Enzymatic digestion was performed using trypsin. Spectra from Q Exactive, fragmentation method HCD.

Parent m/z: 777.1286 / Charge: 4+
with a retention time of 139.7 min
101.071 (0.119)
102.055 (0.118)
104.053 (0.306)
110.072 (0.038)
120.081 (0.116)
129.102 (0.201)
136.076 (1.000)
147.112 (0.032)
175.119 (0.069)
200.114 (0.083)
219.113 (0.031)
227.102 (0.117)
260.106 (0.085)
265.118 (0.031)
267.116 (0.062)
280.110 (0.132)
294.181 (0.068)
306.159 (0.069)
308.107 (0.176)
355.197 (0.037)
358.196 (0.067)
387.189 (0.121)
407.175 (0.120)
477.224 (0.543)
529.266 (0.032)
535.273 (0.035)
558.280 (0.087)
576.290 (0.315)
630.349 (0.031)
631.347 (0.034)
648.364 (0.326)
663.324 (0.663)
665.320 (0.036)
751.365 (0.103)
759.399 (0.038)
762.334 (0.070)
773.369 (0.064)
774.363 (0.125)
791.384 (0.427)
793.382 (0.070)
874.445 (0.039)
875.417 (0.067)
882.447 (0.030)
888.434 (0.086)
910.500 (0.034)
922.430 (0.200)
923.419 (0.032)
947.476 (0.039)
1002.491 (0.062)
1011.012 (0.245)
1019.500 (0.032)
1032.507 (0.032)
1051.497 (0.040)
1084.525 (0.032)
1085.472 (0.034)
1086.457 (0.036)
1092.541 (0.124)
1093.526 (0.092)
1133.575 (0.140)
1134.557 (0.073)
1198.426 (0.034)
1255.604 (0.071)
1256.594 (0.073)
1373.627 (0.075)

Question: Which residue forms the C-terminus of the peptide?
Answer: Arginine, written R.

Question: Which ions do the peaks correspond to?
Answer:
101.071 Imm-Q
102.055 Imm-E
104.053 Imm-M
120.081 Imm-F
136.076 Imm-Y
175.119 y1+
227.102 internal PE
260.106 internal MQ
280.110 a2+
306.159 y2+
308.107 b2+
355.197 internal PEK
387.189 y7-H2O++
407.175 b3+
477.224 y4+
535.273 b4+
558.280 b10-H2O++
576.290 y5+
630.349 b5-H2O+
631.347 internal PEKYL
648.364 b5+
663.324 y6+
773.369 y7-H2O+
774.363 y7-NH3+
791.384 y7+
874.445 b7+
882.447 b15++
922.430 y8+
1002.491 b18-NH3++
1011.012 b18++
1032.507 b9+
1085.472 y9+
1092.541 b19++
1133.575 b10+
1256.594 b22-H2O++

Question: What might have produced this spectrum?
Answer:
* C[Carbamidomethyl]FVKLPEGTTPEKYLGAEYMQSVGNMR	almost certain

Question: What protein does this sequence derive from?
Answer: Serotransferrin (Tf, Q921I1), residues 655 to 681.

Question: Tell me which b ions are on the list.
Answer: b2, b3, b4, b5, b7, b9, b10, b15, b18 and b19.